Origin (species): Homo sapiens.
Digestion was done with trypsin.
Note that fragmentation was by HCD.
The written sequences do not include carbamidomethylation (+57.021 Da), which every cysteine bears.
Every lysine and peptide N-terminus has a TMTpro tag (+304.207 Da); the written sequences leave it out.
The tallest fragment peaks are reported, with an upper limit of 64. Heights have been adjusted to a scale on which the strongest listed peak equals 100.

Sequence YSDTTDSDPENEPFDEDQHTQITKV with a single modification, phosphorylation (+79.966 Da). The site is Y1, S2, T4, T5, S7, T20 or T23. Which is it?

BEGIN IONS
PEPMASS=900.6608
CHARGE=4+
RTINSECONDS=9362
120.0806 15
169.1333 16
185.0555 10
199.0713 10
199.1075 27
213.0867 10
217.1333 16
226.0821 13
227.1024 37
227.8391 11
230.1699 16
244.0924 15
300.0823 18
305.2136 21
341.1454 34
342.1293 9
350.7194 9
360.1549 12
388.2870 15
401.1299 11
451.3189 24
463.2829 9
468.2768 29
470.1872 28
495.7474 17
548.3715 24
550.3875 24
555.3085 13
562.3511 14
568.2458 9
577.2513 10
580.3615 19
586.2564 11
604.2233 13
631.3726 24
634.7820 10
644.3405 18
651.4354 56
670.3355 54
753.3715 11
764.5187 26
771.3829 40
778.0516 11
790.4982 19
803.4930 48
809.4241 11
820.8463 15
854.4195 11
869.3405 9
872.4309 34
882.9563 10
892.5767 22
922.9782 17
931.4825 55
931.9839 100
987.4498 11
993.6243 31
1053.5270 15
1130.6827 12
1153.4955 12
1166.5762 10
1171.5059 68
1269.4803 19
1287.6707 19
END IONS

ion(s): b5 at 872.4309 and b6 at 987.4498 | fits: S7 | does not fit: T5. On the basis of b4 at 771.3829, b5 at 872.4309 and b6 at 987.4498, the site that fits is S7, not T4. Judged by b3 at 670.3355, b4 at 771.3829 and b5 at 872.4309, the fit is to S7 and not to S2. Site: S7. Peptide: YSDTTDS[+79.9663]DPENEPFDEDQHTQITKV.

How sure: confident
Fragment matches:
550.3875 y2
651.4354 y3
764.5187 y4
892.5767 y5
993.6243 y6
1130.6827 y7
809.4241 y11++
882.9563 y12++
931.4825 y13++
468.2768 b1
555.3085 b2
670.3355 b3
771.3829 b4
872.4309 b5
987.4498 b6
1269.4803 b8
753.3715 b4-H2O
854.4195 b5-H2O
1171.5059 b8-H3PO4
199.1075 internal PE-CO
213.0867 internal DP
226.0821 internal EN-H2O
227.1024 internal PE
244.0924 internal EN
341.1454 internal PEN
342.1293 internal DPE
360.1549 internal PFD
470.1872 internal PENE
604.2233 internal PFDED
120.0806 F immonium
305.2136 cleaved tag
931.9839 y13++ 13C